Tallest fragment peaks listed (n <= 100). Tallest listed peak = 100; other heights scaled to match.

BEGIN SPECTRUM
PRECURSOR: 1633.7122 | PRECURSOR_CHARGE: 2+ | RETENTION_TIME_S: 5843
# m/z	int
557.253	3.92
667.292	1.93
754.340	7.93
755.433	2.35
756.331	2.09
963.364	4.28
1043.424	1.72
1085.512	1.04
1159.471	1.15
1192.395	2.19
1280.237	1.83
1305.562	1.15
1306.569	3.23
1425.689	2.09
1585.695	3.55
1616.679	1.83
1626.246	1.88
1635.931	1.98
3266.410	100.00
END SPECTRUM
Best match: DDFDQDNILDIYDVC(cam)PENFAISETDFR
Est. probability: 60%
Observed mass: 3265.410 Da
Fragment annotation:
- y(5)+, 667.292
- y(6)+, 754.340
- b(8)+, 963.364
- y(9)+, 1085.512
- y(12)+, 1425.689
- y(13)+, 1585.695
- parent+, 3266.410

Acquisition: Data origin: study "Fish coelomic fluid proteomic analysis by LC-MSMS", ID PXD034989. Proteins were cut into peptides with trypsin. Acquisition instrument: timsTOF Pro.